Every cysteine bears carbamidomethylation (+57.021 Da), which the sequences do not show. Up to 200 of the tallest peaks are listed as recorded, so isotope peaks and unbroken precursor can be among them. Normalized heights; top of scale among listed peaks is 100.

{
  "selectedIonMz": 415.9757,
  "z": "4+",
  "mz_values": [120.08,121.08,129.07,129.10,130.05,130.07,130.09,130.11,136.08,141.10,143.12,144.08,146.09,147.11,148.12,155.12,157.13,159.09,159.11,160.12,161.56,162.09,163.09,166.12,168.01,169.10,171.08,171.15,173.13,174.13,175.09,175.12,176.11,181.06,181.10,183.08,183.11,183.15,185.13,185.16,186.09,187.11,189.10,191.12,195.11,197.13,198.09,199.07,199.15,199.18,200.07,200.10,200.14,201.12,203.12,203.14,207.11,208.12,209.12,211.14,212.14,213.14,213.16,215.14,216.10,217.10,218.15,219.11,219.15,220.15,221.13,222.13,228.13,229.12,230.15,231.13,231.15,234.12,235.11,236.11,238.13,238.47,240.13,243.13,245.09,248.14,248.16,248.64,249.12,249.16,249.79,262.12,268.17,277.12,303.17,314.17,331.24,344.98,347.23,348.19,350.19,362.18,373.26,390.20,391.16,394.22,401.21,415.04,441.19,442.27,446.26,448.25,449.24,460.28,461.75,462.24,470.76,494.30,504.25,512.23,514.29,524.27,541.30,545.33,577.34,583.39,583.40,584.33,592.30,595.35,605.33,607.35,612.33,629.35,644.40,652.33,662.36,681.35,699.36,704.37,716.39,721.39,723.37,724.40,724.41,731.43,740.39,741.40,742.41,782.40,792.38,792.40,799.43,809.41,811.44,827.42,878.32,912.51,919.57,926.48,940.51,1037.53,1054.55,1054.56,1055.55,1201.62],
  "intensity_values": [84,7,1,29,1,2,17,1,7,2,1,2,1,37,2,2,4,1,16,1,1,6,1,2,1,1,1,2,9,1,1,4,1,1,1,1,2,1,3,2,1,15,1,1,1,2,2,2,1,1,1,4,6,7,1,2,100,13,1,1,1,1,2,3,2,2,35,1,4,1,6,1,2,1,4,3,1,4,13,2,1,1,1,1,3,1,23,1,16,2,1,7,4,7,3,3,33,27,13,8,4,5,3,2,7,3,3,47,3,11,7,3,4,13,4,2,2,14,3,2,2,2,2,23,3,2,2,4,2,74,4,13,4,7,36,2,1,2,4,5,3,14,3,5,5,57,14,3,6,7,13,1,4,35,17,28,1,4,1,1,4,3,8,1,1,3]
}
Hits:
1. KHQFAQSLNFEIAK (0.99)
Monoisotopic mass: 1659.8733 Da | Error: +0.2 ppm | Matched intensity: 38% | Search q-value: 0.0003 | Measured neutral mass: 1659.874 Da | Residues whose order the peaks leave open: K1-Q3
Peak labels: y1 = 147.11, y2 = 218.15, y3 = 331.24, y3^2 = 166.12, y4 = 460.28, y5 = 607.35, y6 = 721.39, b3 = 394.22, b4 = 541.30, b5 = 612.33, b6 = 740.39, b7 = 827.42, b8 = 940.51, b8^2 = 470.76, b8^3 = 314.17, b9 = 1054.55, b10 = 1201.62, b10^3 = 401.21, y1-18 = 129.10, y1-17 = 130.09, y2-18 = 200.14, y2-17 = 201.12, y4-18 = 442.27, y6-17 = 704.37, b3-17^2 = 189.10, b4-17 = 524.27, b6-17^2 = 362.18, b7-18 = 809.41, b8-18^2 = 461.75, b8-17^2 = 462.24, b9-17 = 1037.53, a5 = 584.33, a7 = 799.43, a8 = 912.51, int. FEI = 390.20, int. NFE = 391.16, immonium F = 120.08, immonium F 13C = 121.08, y1 13C = 148.12, y2 13C = 219.15, y2 13C2 = 220.15, b9 13C = 1055.55

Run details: Origin (species): Enterobacter cloacae. Recorded for this sample: strain: ATCC 23355; material: cell lysate; extract: streptavidin enrichment of click-labelled proteins. Digestion: trypsin. Measured on Q Exactive Plus. Processing: isotope clusters collapsed and converted to charge 1; other peaks left as measured.